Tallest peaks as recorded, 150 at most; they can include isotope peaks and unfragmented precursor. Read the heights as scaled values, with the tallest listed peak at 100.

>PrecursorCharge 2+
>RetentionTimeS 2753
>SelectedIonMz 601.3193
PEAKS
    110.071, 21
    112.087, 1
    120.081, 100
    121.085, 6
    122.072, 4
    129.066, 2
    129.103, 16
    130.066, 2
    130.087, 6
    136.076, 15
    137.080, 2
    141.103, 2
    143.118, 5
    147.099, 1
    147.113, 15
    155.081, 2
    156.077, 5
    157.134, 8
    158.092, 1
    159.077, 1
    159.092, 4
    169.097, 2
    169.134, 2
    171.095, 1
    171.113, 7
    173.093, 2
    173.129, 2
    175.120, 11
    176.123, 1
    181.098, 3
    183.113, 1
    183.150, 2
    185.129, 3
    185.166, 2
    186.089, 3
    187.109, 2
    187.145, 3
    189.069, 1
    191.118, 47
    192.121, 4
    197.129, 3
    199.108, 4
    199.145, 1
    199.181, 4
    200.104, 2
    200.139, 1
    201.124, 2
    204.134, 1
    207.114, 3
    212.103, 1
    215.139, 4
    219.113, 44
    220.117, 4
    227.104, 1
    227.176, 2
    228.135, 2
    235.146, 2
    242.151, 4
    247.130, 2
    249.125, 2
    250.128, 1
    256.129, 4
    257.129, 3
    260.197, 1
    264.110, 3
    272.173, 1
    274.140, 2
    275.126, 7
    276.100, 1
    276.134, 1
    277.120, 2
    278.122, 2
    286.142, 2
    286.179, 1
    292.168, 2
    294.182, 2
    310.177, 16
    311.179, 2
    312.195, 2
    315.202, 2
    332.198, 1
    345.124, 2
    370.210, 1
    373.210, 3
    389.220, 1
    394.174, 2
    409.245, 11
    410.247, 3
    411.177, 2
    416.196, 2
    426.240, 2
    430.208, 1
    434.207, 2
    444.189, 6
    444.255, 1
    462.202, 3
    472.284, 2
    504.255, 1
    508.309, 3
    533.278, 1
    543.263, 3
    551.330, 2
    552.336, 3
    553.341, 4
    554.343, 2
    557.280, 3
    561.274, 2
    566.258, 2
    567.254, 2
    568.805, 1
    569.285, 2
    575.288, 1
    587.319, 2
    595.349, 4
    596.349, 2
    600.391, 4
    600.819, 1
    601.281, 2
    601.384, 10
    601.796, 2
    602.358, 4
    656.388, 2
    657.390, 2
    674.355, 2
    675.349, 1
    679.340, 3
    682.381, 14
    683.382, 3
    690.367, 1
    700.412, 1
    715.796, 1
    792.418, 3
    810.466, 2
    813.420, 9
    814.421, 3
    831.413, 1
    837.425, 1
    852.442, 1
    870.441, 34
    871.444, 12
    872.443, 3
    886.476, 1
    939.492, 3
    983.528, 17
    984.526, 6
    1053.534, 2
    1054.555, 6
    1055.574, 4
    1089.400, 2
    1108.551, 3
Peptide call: FALGMSSVVYK
Match confidence: near certain
Molecular formula: C56H88N12O15S
Monoisotopic mass: 1200.6213 Da
Error: +2.3 ppm
Backbone bonds with an ion: 10 of 10
Peak assignments:
m/z 147.113: y1 +K
m/z 310.177: y2 +Y
m/z 409.245: y3 +V
m/z 508.309: y4 +V
m/z 595.349: y5 +S
m/z 682.381: y6 +S
m/z 813.420: y7 +M
m/z 870.441: y8 +G
m/z 983.528: y9 +L
m/z 1054.555: y10 +A
m/z 219.113: b2 +FA
m/z 332.198: b3 +L
m/z 389.220: b4 +G
m/z 129.103: y1-H2O
m/z 130.087: y1-NH3
m/z 292.168: y2-H2O
m/z 191.118: a2
m/z 143.118: int LG-CO
m/z 157.134: int AL-CO
m/z 169.097: int SV-H2O
m/z 171.113: int LG
m/z 185.129: int AL
m/z 187.109: int SV
m/z 189.069: int GM
m/z 199.145: int VV
m/z 242.151: int ALG
m/z 256.129: int SSV-H2O
m/z 274.140: int SSV
m/z 276.100: int GMS
m/z 286.179: int SVV
m/z 373.210: int SSVV
m/z 120.081: imm. F
m/z 136.076: imm. Y
m/z 121.085: imm. F iso1
m/z 137.080: imm. Y iso1
m/z 192.121: a2 iso1
m/z 220.117: b2 iso1
m/z 311.179: y2 iso1
m/z 410.247: y3 iso1
m/z 596.349: y5 iso1
m/z 683.382: y6 iso1
m/z 814.421: y7 iso1
m/z 871.444: y8 iso1
m/z 872.443: y8 iso2
m/z 984.526: y9 iso1

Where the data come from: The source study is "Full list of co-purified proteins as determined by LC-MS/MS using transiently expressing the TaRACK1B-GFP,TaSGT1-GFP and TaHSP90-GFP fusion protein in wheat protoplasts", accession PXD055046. The sample comes from Triticum aestivum. Conditions of this sample: material: protoplasts; genotype: transient expression of TaSGT1-GFP; treatment: bait TaSGT1-GFP; time: 16 h after transfection; extract: immunoprecipitation eluate. The digest was prepared with trypsin. Fragmentation was carried out by HCD.